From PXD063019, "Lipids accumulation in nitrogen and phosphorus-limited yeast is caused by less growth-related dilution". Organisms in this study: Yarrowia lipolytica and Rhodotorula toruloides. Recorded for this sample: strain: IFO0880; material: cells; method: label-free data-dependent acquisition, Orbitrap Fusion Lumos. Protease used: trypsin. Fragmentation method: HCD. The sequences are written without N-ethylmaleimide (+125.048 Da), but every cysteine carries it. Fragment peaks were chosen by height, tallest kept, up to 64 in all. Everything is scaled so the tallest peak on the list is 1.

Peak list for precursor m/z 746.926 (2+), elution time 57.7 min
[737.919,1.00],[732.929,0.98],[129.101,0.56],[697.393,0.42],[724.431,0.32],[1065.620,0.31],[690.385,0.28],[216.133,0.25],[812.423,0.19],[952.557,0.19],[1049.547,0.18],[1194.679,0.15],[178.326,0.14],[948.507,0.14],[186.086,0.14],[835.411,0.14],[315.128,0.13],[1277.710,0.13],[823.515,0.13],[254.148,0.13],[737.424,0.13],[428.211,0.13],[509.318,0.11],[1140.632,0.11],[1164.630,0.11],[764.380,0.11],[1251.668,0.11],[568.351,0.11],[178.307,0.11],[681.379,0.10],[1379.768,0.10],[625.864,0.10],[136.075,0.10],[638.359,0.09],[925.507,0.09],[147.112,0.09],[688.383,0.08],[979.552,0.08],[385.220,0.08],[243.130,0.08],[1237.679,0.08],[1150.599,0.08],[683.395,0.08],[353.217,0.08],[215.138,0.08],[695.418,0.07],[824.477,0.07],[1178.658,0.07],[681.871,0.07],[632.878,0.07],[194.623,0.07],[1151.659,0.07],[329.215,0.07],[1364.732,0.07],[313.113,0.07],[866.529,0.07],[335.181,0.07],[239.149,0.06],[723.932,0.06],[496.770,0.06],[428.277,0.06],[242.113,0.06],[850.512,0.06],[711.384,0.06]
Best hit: LGQEIEVRPGVVS(-h2o)K
Estimated confidence: very likely
Mods: dehydration on S13 | Chemical formula: C66H113N19O20 | Theoretical neutral mass: 1491.8409 Da | Intensity explained: 44% | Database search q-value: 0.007 | Observed mass: 1491.837 Da
Peak labels:
[737.919,1.00] [prec-H2O²⁺],[732.929,0.98] [unassigned],[129.101,0.56] [y1-H2O],[697.393,0.42] [unassigned],[724.431,0.32] [unassigned],[1065.620,0.31] [y10],[690.385,0.28] [y13²⁺],[216.133,0.25] [y2],[812.423,0.19] [unassigned],[952.557,0.19] [y9],[1049.547,0.18] [unassigned],[1194.679,0.15] [y11],[178.326,0.14] [unassigned],[948.507,0.14] [unassigned],[186.086,0.14] [unassigned],[835.411,0.14] [unassigned],[315.128,0.13] [internal-GQE],[1277.710,0.13] [b12],[823.515,0.13] [y8],[254.148,0.13] [internal-PGV],[737.424,0.13] [unassigned],[428.211,0.13] [b4],[509.318,0.11] [unassigned],[1140.632,0.11] [unassigned],[1164.630,0.11] [unassigned],[764.380,0.11] [unassigned],[1251.668,0.11] [unassigned],[568.351,0.11] [y6],[178.307,0.11] [unassigned],[681.379,0.10] [y13-H2O²⁺],[1379.768,0.10] [y13],[625.864,0.10] [unassigned],[136.075,0.10] [unassigned],[638.359,0.09] [unassigned],[925.507,0.09] [b8],[147.112,0.09] [y1],[688.383,0.08] [unassigned],[979.552,0.08] [unassigned],[385.220,0.08] [internal-EVR],[243.130,0.08] [unassigned],[1237.679,0.08] [unassigned],[1150.599,0.08] [unassigned],[683.395,0.08] [unassigned],[353.217,0.08] [internal-PGVV],[215.138,0.08] [unassigned],[695.418,0.07] [unassigned],[824.477,0.07] [unassigned],[1178.658,0.07] [b11],[681.871,0.07] [y13-NH3²⁺],[632.878,0.07] [unassigned],[194.623,0.07] [unassigned],[1151.659,0.07] [unassigned],[329.215,0.07] [unassigned],[1364.732,0.07] [unassigned],[313.113,0.07] [unassigned],[866.529,0.07] [unassigned],[335.181,0.07] [unassigned],[239.149,0.06] [unassigned],[723.932,0.06] [unassigned],[496.770,0.06] [unassigned],[428.277,0.06] [unassigned],[242.113,0.06] [unassigned],[850.512,0.06] [unassigned],[711.384,0.06] [unassigned]